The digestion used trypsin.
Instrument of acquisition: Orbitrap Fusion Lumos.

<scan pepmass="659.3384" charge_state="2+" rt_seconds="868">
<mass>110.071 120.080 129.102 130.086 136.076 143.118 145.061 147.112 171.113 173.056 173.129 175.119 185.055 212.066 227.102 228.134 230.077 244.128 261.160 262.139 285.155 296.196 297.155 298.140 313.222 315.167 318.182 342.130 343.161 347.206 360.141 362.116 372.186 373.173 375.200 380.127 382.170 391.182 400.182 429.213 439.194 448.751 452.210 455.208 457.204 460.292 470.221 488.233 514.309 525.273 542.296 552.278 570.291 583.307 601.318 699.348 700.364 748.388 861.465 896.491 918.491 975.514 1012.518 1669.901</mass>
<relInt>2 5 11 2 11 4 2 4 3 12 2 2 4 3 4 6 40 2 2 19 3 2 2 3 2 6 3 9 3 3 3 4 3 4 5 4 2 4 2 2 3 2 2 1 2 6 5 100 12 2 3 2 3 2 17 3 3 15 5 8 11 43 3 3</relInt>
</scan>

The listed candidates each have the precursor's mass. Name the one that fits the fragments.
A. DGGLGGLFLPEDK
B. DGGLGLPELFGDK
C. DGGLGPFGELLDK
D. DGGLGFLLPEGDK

A: DGGLGGLFLPEDK. Counting the matched b and y ions gives 15 for A, 8 for B, 8 for C and 8 for D.

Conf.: very strong, 99%
Annotation:
120.080,Imm-F
129.102,y1-H2O
130.086,y1-NH3
143.118,int GL-CO
145.061,a2
147.112,y1
171.113,int GL
173.056,b2
212.066,b3-H2O
227.102,int PE
228.134,int GGL
230.077,b3
244.128,y2-H2O
261.160,int LF
262.139,y2
285.155,int GGLG
315.167,a4
318.182,int GLF
342.130,int PED
343.161,b4
372.186,a5
373.173,y3-H2O
375.200,int GGLF
382.170,b5-H2O
391.182,y3
400.182,b5
439.194,b6-H2O
457.204,b6
470.221,y4-H2O
488.233,y4
542.296,a7
552.278,b7-H2O
570.291,b7
583.307,y5-H2O
601.318,y5
699.348,b8-H2O
748.388,y6
861.465,y7
918.491,y8
975.514,y9